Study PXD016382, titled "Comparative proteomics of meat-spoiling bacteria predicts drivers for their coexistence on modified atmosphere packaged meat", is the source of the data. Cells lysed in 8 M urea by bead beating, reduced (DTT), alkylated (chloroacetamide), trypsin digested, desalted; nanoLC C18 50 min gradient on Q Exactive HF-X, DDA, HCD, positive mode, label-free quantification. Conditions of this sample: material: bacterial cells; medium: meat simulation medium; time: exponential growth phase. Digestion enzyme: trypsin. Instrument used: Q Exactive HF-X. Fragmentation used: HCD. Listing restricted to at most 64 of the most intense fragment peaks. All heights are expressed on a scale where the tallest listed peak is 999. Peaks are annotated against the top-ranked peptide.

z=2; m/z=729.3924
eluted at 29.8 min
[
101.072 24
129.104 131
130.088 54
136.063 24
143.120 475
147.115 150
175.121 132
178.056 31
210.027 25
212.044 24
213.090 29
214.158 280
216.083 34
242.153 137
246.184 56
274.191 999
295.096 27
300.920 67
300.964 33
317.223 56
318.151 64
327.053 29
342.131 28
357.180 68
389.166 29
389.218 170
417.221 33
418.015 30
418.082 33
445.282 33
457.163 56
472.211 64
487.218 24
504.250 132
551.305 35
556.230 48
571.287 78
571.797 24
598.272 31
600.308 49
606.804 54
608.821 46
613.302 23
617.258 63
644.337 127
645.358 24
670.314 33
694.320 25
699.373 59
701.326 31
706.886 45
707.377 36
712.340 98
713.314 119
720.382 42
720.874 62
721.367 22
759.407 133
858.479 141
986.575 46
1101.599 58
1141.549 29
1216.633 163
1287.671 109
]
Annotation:
m/z 147.115: y1
m/z 246.184: y2
m/z 317.223: y3
m/z 445.282: y4
m/z 645.358: y6
m/z 759.407: y7
m/z 858.479: y8
m/z 986.575: y9
m/z 1101.599: y10
m/z 551.305: y10^2
m/z 1216.633: y11
m/z 608.821: y11^2
m/z 1287.671: y12
m/z 644.337: y12^2
m/z 242.153: b2
m/z 357.180: b3
m/z 472.211: b4
m/z 600.308: b5
m/z 699.373: b6
m/z 1141.549: b10
m/z 571.287: b10^2
m/z 606.804: b11^2
m/z 129.104: y1-H2O
m/z 130.088: y1-NH3
m/z 143.120: a1
m/z 214.158: a2
m/z 720.382: precursor-H2O^2
m/z 720.874: precursor-NH3^2
m/z 101.072: imm(Q)
Suggested sequence: (cam)-IADDKVNAEQAVK (0.85); else anything else (0.15)
Mods: carbamidomethylation on the N-terminus
Matched intensity: 51%
Observed mass: 1456.770 Da
Residues the ladder does not order: A8-E9